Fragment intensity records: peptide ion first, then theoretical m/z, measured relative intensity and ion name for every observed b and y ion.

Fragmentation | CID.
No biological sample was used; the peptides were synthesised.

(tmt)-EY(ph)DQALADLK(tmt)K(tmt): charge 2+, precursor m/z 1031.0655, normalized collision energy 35
359.213	40	b1
376.276	110	y1
602.242	40	b2
672.934	60	y8(2+)
717.269	669	b3
733.534	100	y2
843.431	110	b10(2+)
845.328	210	b4
846.618	999	y3
851.963	70	y10(2+)
916.365	230	b5
961.645	200	y4
1100.486	180	b7
1145.766	100	y6
1215.513	829	b8
1216.803	350	y7
1328.597	130	b9
1344.861	380	y8
1459.888	40	y9
1685.855	60	b10
1702.918	20	y10

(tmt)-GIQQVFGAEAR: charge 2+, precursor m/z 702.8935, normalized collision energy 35
246.156	579	y2
287.192	210	b1
375.199	30	y3
400.276	260	b2
446.236	20	y4
503.257	160	y5
528.334	260	b3
559.801	10	y10(2+)
650.326	300	y6
656.393	579	b4
749.394	210	y7
755.461	589	b5
877.453	230	y8
902.530	350	b6
959.551	200	b7
1005.511	450	y9
1030.588	250	b8
1118.595	80	y10
1159.631	999	b9
1230.668	210	b10

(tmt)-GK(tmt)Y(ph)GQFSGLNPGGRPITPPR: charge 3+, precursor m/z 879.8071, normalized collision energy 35
369.224	20	y3
524.307	40	y10(2+)
581.328	20	y11(2+)
637.870	10	y12(2+)
644.450	10	b2
666.381	20	y13(2+)
680.409	40	y6
709.897	10	y14(2+)
738.886	10	b9(2+)
783.431	10	y15(2+)
795.908	50	b10(2+)
836.510	10	y7
844.434	30	b11(2+)
847.460	999	y16(2+)
979.506	40	b14(2+)
1047.606	10	y10
1084.575	10	b16(2+)
1183.625	10	b18(2+)
1232.151	10	b19(2+)
1590.808	10	b10

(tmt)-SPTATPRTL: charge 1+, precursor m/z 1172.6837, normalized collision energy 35
389.251	10	y3
486.303	270	y4
515.303	120	b3
586.340	310	b4
587.351	50	y5
658.388	70	y6
687.387	999	b5
759.436	30	y7
784.440	20	b6
856.489	260	y8
940.541	320	b7
1041.589	180	b8

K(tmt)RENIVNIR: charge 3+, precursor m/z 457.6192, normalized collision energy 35
175.119	649	y1
201.627	65	y3(2+)
251.161	246	y4(2+)
257.687	65	b2(2+)
288.203	143	y2
322.208	78	b3(2+)
379.230	221	b4(2+)
402.246	311	y3
429.246	480	y7(2+)
435.772	999	b5(2+)
485.306	272	b6(2+)
501.314	285	y4
507.296	130	y8(2+)
514.366	208	b2
542.327	869	b7(2+)
598.869	493	b8(2+)
614.398	130	y5
643.409	272	b3
728.441	52	y6
757.452	65	b4
857.484	39	y7
1083.647	26	b7